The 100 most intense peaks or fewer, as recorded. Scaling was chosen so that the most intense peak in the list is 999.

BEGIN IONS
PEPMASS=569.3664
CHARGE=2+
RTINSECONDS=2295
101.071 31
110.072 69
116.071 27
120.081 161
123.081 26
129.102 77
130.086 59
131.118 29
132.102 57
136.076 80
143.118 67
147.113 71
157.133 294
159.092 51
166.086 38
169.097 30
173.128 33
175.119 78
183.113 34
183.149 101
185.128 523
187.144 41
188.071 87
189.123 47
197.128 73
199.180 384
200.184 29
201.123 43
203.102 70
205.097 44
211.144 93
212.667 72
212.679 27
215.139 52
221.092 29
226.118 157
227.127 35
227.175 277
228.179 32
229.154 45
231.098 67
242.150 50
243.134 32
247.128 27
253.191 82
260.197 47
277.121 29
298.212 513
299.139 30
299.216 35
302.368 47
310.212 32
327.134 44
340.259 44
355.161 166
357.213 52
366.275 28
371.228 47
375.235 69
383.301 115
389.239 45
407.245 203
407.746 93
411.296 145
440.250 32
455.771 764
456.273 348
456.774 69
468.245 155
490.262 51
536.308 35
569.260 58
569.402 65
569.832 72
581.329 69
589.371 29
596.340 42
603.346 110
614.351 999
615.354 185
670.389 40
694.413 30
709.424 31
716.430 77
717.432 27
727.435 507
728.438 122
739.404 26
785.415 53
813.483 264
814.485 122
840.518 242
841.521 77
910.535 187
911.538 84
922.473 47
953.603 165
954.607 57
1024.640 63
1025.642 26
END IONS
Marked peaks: 101.07 [imm Q] | 129.10 [y1-H2O] | 130.09 [y1-NH3] | 147.11 [y1] | 157.13 [a2] | 185.13 [b2] | 260.20 [y2] | 298.21 [b3] | 299.22 [b3 isotope] | 340.26 [int. LII] | 355.16 [int. PQE] | 371.23 [y3-H2O] | 383.30 [a4] | 389.24 [y3] | 411.30 [b4] | 468.25 [int. IPQE] | 596.34 [y5-H2O] | 614.35 [y5] | 615.35 [y5 isotope] | 709.42 [y6-H2O] | 727.44 [y6] | 728.44 [y6 isotope] | 840.52 [y7] | 841.52 [y7 isotope] | 953.60 [y8] | 954.61 [y8 isotope] | 1024.64 [y9] | 1025.64 [y9 isotope]
Peptide call: LALIIPQEIK (confident, 99%)
Chemical formula: C54H96N12O14
Monoisotopic mass: 1136.7169 Da
Protein match: Ribosome-binding factor A (rbfA, Q5ZRV5)
Protein positions: 19-28
Organism: Legionella pneumophila
Measured neutral mass: 1136.718 Da
Probably co-isolated: LLPPLIDTVR, charge 2, m/z 568.86; its peaks: 175.12 [y1] | 227.18 [b2] | 375.24 [y3] | 490.26 [y4] | 603.35 [y5] | 716.43 [y6] | 813.48 [y7] | 910.54 [y8]

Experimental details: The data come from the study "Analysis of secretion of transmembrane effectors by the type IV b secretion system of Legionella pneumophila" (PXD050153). organism=Legionella pneumophila. Proteins were digested with trypsin. Spectra were acquired by HCD fragmentation; the instrument was Q Exactive.